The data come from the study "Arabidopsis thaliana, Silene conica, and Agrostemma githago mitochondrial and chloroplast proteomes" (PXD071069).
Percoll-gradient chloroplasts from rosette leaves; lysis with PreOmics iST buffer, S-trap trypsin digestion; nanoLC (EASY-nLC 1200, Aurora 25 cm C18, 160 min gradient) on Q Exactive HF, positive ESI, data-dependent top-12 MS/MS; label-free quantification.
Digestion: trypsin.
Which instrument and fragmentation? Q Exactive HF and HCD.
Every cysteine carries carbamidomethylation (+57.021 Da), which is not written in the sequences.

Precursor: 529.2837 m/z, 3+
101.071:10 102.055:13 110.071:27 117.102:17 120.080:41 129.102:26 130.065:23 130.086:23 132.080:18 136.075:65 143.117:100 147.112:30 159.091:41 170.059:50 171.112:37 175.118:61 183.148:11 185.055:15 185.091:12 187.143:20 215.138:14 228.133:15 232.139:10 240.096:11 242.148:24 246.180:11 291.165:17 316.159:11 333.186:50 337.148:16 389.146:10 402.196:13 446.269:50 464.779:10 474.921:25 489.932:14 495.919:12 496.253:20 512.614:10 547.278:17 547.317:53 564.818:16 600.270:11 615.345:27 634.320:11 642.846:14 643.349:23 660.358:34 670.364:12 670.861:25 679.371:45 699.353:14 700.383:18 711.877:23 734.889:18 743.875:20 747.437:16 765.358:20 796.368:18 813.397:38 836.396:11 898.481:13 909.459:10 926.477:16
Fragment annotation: 147.112 -> y1+, 291.165 -> y3+, 547.278 -> y5+, 660.358 -> y6+, 700.383 -> y12++, 699.353 -> b5+, 813.397 -> b6+, 926.477 -> b7+, 129.102 -> y1-H2O+, 130.086 -> y1-NH3+, 402.196 -> y4-NH3+, 796.368 -> b6-NH3+, 909.459 -> b7-NH3+, 898.481 -> a7+, 101.071 -> Imm-Q, 102.055 -> Imm-E, 159.091 -> Imm-W
Candidate: WNRLENLLQQGSK (confidence 99%)
Modified residues: none | Chemical formula: C69H112N22O21 | Precursor error: -5.0 ppm | Intensity explained: 23% | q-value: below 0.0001